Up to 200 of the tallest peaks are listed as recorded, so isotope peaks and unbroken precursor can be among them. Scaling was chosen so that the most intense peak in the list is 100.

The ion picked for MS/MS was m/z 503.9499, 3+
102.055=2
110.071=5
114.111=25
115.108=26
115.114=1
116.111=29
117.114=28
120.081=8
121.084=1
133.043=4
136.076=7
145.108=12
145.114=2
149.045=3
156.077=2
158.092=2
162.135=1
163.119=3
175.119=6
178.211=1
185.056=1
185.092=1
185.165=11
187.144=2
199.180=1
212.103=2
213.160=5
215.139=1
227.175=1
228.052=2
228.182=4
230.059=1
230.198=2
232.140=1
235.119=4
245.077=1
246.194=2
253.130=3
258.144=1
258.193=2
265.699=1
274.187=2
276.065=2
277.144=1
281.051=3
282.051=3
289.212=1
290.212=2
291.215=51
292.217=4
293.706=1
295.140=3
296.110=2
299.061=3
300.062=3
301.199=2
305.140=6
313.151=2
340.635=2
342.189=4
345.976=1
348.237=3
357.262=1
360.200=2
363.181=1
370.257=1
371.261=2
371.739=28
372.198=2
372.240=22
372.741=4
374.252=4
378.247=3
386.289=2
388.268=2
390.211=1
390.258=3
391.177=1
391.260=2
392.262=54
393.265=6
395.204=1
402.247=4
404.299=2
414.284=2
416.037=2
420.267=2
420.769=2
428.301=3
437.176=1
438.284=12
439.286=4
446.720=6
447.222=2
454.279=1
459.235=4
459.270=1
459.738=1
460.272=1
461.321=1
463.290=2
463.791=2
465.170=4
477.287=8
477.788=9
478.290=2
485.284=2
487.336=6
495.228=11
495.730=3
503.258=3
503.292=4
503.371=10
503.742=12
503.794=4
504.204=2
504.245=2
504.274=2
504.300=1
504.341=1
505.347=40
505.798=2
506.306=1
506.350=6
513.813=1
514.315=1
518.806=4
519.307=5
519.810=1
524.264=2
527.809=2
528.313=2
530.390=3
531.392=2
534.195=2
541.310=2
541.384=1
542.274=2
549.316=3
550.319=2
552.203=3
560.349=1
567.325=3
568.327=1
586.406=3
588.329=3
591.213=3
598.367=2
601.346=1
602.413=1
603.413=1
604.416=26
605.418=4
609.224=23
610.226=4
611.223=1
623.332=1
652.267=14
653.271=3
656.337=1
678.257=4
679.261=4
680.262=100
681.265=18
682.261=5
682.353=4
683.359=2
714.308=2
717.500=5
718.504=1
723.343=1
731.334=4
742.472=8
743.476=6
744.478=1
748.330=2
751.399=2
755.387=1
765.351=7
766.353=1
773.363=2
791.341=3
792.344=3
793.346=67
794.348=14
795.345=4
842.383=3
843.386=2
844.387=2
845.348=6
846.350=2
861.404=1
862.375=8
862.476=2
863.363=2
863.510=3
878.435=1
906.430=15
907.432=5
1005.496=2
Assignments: 114.11 [reporter] | 115.11 [reporter] | 115.11 [reporter] | 116.11 [reporter] | 117.11 [reporter] | 133.04 [imm C(cam)] | 145.11 [tag ion] | 185.17 [IV-CO internal] | 187.14 [LT-CO internal] | 199.18 [II-CO internal] | 213.16 [IV internal] | 215.14 [LT internal] | 227.18 [II internal] | 274.19 [y1-NH3] | 277.14 [a1] | 291.22 [y1] | 292.22 [y1 13C] | 293.71 [y4-H2O²⁺] | 305.14 [b1] | 374.25 [y2-H2O] | 392.26 [y2] | 393.27 [y2 13C] | 437.18 [a2] | 465.17 [b2] | 487.34 [y3-H2O] | 534.20 [b3-H2O] | 552.20 [b3] | 586.41 [y4-H2O] | 591.21 [b4-H2O] | 604.42 [y4] | 605.42 [y4 13C] | 609.22 [b4] | 610.23 [b4 13C] | 652.27 [a5] | 653.27 [a5 13C] | 680.26 [b5] | 681.27 [b5 13C] | 717.50 [y5] | 718.50 [y5 13C] | 765.35 [a6] | 766.35 [a6 13C] | 793.35 [b6] | 794.35 [b6 13C] | 795.35 [b6 13C2] | 878.44 [a7] | 906.43 [b7] | 907.43 [b7 13C] | 1005.50 [b8]
Best hit: (+144.10)-C(+57.02)C(+57.02)SGAIIVLTK(+144.10)
Conf.: 0.99
Molecular formula: C59[13C]6H116N16[15N]2O18S2; Precursor error: -1.3 ppm; Matched intensity: 55%; Backbone bonds with an ion: 10 of 10; Protein match: Pyruvate kinase PKM (Pkm, P52480); Position in protein: 423-433; Organism: Mus musculus; Residues whose order the peaks leave open: none

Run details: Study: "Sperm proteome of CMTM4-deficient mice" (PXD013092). The sample originates from Mus musculus. Conditions of this sample: material: sperm; itraq mix: Cmtm4 knockout and wild type. Proteolytic enzyme: trypsin. Tandem mass spectra were obtained on Q Exactive.